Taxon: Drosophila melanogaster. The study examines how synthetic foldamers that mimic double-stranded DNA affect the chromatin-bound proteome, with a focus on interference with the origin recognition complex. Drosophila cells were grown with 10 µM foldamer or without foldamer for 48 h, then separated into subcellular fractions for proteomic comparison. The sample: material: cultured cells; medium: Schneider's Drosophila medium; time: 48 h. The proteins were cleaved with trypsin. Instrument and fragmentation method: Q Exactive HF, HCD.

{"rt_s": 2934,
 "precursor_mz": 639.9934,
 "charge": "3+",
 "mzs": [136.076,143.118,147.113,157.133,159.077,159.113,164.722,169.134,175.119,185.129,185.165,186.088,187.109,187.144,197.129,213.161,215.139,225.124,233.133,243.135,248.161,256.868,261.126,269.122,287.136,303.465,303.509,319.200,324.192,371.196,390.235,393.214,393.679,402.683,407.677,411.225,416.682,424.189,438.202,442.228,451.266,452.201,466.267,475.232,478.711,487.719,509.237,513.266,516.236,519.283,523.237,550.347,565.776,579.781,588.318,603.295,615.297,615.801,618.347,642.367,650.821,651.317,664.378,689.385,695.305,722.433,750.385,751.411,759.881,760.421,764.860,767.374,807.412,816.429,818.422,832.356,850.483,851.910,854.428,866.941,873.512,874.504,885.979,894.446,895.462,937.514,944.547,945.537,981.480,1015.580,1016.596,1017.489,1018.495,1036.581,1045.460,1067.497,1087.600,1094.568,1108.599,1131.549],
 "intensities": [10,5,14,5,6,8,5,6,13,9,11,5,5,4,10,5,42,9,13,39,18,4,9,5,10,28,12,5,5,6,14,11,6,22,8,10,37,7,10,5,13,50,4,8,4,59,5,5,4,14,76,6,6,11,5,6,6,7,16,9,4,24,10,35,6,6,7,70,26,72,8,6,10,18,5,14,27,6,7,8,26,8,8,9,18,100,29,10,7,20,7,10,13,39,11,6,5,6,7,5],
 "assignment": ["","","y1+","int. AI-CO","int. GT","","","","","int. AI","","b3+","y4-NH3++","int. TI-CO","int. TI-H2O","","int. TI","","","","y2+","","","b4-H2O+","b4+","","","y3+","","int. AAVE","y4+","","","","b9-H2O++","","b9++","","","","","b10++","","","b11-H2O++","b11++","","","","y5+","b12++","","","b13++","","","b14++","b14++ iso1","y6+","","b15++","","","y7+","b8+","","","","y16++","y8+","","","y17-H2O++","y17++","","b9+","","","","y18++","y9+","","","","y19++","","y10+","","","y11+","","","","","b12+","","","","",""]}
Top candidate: GAGTIDASHAAAIAAVEAATK, carrying a sodium ion in place of a proton (+21.982 Da) at an undetermined site
How sure: fairly high, 90%
Source protein: Pyruvate kinase (Pyk, O62619); Organism: Drosophila melanogaster; Neutral mass: 1916.958 Da